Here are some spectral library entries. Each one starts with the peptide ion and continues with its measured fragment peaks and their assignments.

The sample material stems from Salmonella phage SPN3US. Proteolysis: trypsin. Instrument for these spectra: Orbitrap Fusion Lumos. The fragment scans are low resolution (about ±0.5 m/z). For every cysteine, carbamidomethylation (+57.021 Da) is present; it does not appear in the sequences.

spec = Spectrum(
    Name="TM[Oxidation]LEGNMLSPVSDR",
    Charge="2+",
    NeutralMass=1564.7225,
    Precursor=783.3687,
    peaks={120.13: 142, 129.25: 165, 130.19: 101, 136.21: 574, 147.12: 179, 159.08: 98, 175.13: (183, "y(1)"), 201.18: 123, 204.18: 369, 207.12: 999, 214.08: 194, 221.17: (151, "a(2)"), 231.09: (105, "b(2)-H2O"), 235.10: 581, 243.14: 104, 244.18: 169, 249.10: (466, "b(2)"), 258.14: 134, 260.25: 146, 261.19: 145, 277.18: 133, 288.17: 131, 293.08: 122, 298.20: 117, 301.09: 113, 302.12: 107, 316.07: 127, 319.12: 793, 360.20: (188, "y(3)-NH3"), 362.20: (149, "b(3)"), 364.09: 108, 374.18: 107, 377.19: (100, "y(3)"), 378.20: 241, 399.20: 104, 407.23: 209, 408.14: 127, 427.27: 103, 432.22: 481, 470.15: 107, 479.17: 195, 498.18: 107, 505.29: 130, 507.24: 215, 508.34: 316, 525.26: 158, 573.35: (163, "y(5)"), 574.37: 136, 588.34: 339, 660.35: (117, "y(6)"), 661.33: 141, 689.33: 435, 773.38: (137, "y(7)"), 775.42: 116, 788.41: 178, 860.33: 97, 862.37: 94, 889.45: (351, "b(8)-NH3"), 1018.47: (197, "y(9)"), 1076.43: 112, 1077.48: 187, 1089.40: 131, 1204.51: (137, "y(11)"), 1319.52: 99}
)
Assignment confidence: 0.99

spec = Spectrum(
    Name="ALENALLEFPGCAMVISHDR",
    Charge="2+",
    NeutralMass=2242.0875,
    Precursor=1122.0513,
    peaks={157.09: (130, "a(2) or y(1)-H2O"), 175.17: (168, "y(1)"), 185.20: (147, "b(2)"), 243.20: 88, 244.17: 72, 297.14: (77, "b(3)-NH3"), 299.26: 153, 314.15: (105, "b(3)"), 315.13: 163, 344.10: 92, 357.16: 81, 369.11: 84, 370.25: 80, 383.18: 107, 386.21: 84, 410.18: (90, "b(4)-H2O or y(3)-NH3"), 411.15: (124, "b(4)-NH3"), 412.19: 71, 415.18: 97, 427.23: (127, "y(3)"), 428.28: (234, "b(4)"), 438.40: 71, 454.24: 144, 471.34: (126, "a(5)"), 481.24: (73, "b(5)-H2O"), 482.22: (296, "b(5)-NH3"), 483.28: (130, "b(5)-NH3 isotope"), 496.34: (122, "y(4)-H2O"), 498.34: 91, 499.23: (513, "b(5)"), 500.20: (77, "b(5) isotope"), 514.20: (360, "y(4)"), 523.27: 71, 524.25: 110, 541.28: 111, 567.30: 229, 584.31: (97, "a(6)"), 594.43: (80, "b(6)-H2O"), 595.30: (304, "b(6)-NH3"), 612.30: (317, "b(6)"), 616.35: 81, 617.35: 78, 621.68: (122, "y(11)^2"), 627.25: (169, "y(5)"), 680.31: 76, 687.17: 74, 697.33: (71, "a(7)"), 708.32: (116, "b(7)-NH3 or y(6)-H2O"), 724.40: 102, 725.44: 93, 726.45: (109, "y(6)"), 741.38: 77, 759.47: 90, 837.39: (95, "b(8)-NH3"), 854.57: (104, "b(8)"), 857.38: (77, "y(7)"), 928.47: (75, "y(8)"), 1068.53: 90, 1145.43: (122, "y(10)"), 1242.46: (999, "y(11)"), 1243.41: (112, "y(11) isotope"), 1389.55: (250, "y(12)"), 1518.57: (117, "y(13)"), 1631.67: (121, "y(14)")}
)
Assignment confidence: 0.99

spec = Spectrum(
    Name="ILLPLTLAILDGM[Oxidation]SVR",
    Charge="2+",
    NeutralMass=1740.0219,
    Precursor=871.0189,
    peaks={120.06: 69, 129.18: 42, 136.09: 68, 175.11: (113, "y(1)"), 183.13: 293, 187.25: 44, 199.15: (413, "a(2)"), 201.17: 40, 211.17: 257, 215.18: 70, 227.18: (999, "b(2)"), 228.22: 57, 294.21: 178, 295.25: 45, 312.21: (303, "a(3)"), 324.21: 84, 339.22: 40, 340.25: (118, "b(3)"), 361.20: (41, "y(3)"), 381.30: 64, 383.27: 41, 397.27: 81, 399.17: 50, 407.25: 169, 425.27: 205, 437.35: (71, "b(4)"), 468.35: 89, 478.28: 76, 496.34: 250, 501.24: 116, 520.33: 63, 538.33: 111, 565.24: (303, "y(5)"), 581.39: 43, 591.30: 71, 609.32: 248, 616.23: 99, 633.41: (74, "b(6)-H2O"), 651.47: (109, "b(6)"), 669.28: 54, 680.25: (255, "y(6)"), 692.37: (84, "y(13)-H2O^2"), 694.42: 49, 701.35: (264, "y(13)^2"), 702.31: 43, 722.43: 133, 729.37: 148, 757.89: (70, "y(14)^2"), 793.33: (446, "y(7)"), 835.50: (78, "b(8)"), 842.43: 160, 890.56: 48, 906.35: (444, "y(8)"), 907.26: (45, "y(8) isotope"), 913.43: 214, 977.40: (520, "y(9)"), 978.45: (56, "y(9) isotope"), 1026.55: 111, 1090.52: (202, "y(10)"), 1127.61: 125, 1191.57: (237, "y(11)"), 1304.63: (59, "y(12)"), 1337.67: 227, 1401.69: (252, "y(13)")}
)
Assignment confidence: 0.99

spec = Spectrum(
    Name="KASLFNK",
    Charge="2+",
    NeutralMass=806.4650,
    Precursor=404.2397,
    peaks={110.17: 76, 112.17: 98, 115.14: 78, 120.14: (248, "imm. F"), 129.15: (999, "y(1)-H2O"), 130.08: 263, 136.10: 176, 141.09: 131, 147.12: (416, "y(1)"), 155.11: 164, 158.06: 142, 159.08: 161, 169.14: 310, 173.19: 90, 174.11: 84, 175.15: 761, 176.17: 271, 183.18: (110, "b(2)-NH3"), 187.15: 117, 193.09: 101, 200.17: (101, "b(2)"), 201.10: 140, 203.14: 85, 204.25: 99, 210.08: 201, 211.05: 546, 217.13: 256, 219.15: 128, 226.15: 191, 230.16: 77, 234.12: 78, 240.20: 83, 244.13: (157, "y(2)-NH3"), 245.11: 85, 246.16: 104, 247.11: 130, 248.17: 86, 249.11: 122, 254.14: 164, 257.18: 86, 258.14: 113, 261.19: (300, "y(2)"), 270.17: (78, "b(3)-NH3"), 272.12: 114, 274.17: 162, 275.16: 102, 288.24: 95, 289.20: 158, 305.21: 142, 347.29: 79, 369.11: 83, 386.22: 279, 387.17: 237, 391.23: (93, "y(3)-NH3"), 395.51: (179, "prec-H2O^2"), 408.23: (191, "y(3)"), 432.18: 151, 531.34: 109, 563.25: 398, 608.30: (197, "y(5)"), 621.30: 176, 679.35: (322, "y(6)"), 694.28: 202, 736.30: 197}
)
Assignment confidence: 0.99

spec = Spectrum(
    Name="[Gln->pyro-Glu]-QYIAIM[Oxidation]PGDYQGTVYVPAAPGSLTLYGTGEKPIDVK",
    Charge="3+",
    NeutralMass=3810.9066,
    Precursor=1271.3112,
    peaks={129.16: (70, "y(1)-H2O"), 136.11: (85, "imm. Y"), 147.09: (69, "y(1)"), 169.09: 98, 180.14: 100, 185.18: 74, 240.18: 206, 246.28: (216, "y(2)"), 261.10: 152, 270.11: 82, 332.23: 170, 360.16: (109, "a(3)"), 361.25: 82, 362.12: 105, 388.16: (660, "b(3)"), 389.11: (123, "b(3) isotope"), 417.20: 62, 421.23: 72, 433.14: 89, 438.21: 75, 450.16: 73, 458.55: 55, 459.18: (999, "b(4)"), 460.20: (187, "b(4) isotope"), 502.15: 77, 544.23: (163, "a(5)"), 561.18: 240, 562.26: 66, 569.24: 59, 571.30: (215, "y(5)"), 572.26: (575, "b(5)"), 573.31: (103, "b(5) isotope"), 601.21: 57, 654.34: 84, 660.46: (56, "y(12)^2"), 695.31: 54, 699.52: (79, "y(6)"), 701.30: (106, "b(6)-H2O"), 708.25: 84, 719.28: (183, "b(6)"), 765.41: 57, 790.37: 54, 800.37: 150, 801.37: 97, 818.28: 121, 819.29: 58, 828.36: (55, "y(7)"), 884.56: 56, 885.43: (88, "y(8)"), 888.13: (449, "y(17)^2 or y(26)^3"), 923.60: (125, "y(18)^2"), 931.35: 109, 932.45: 80, 935.05: 63, 963.44: 77, 981.39: 182, 986.50: (59, "y(9)"), 1007.69: (436, "y(20)^2"), 1043.50: (138, "y(10)"), 1044.46: (92, "y(10) isotope"), 1057.21: (56, "y(21)^2"), 1062.35: 85, 1080.42: 166, 1081.40: 92}
)
Assignment confidence: 0.99

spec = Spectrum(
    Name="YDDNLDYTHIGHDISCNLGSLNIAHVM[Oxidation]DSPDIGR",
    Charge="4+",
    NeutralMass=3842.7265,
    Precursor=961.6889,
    peaks={110.13: (226, "imm. H"), 120.06: 182, 129.12: 162, 136.09: (999, "imm. Y"), 169.14: 189, 175.21: (287, "y(1)"), 185.15: 205, 187.11: 200, 199.26: 228, 201.13: 162, 227.24: 194, 230.13: 195, 233.15: 264, 251.13: (191, "a(2)"), 279.11: (319, "b(2)"), 327.19: (219, "y(3)-H2O"), 341.25: 214, 343.18: 166, 345.21: (782, "y(3)"), 394.21: (269, "b(3)"), 395.25: 156, 402.23: 157, 478.20: 160, 489.20: 215, 508.25: (192, "b(4)"), 554.34: 158, 571.75: (316, "y(10)^2"), 576.18: 201, 621.11: (229, "b(5)"), 630.30: 173, 644.33: (485, "y(6)"), 645.30: 358, 661.35: 171, 676.14: 163, 720.09: 165, 736.18: (195, "b(6)"), 751.10: 158, 759.39: (245, "y(7)"), 760.38: 499, 769.42: 183, 780.03: 358, 789.68: 158, 820.63: 226, 842.30: 172, 849.40: (482, "y(16)^2"), 859.32: 262, 863.28: 163, 883.56: 180, 897.49: 222, 906.06: (374, "y(17)^2"), 914.44: 203, 920.87: 169, 939.37: 174, 941.22: 302, 943.62: 156, 949.24: 226, 952.78: 199, 955.57: 183, 982.81: (333, "y(27)^3"), 1005.47: (331, "y(9)"), 1017.49: (167, "b(17)^2"), 1107.58: 262, 1110.75: 186, 1142.47: (197, "y(10)")}
)
Assignment confidence: 0.99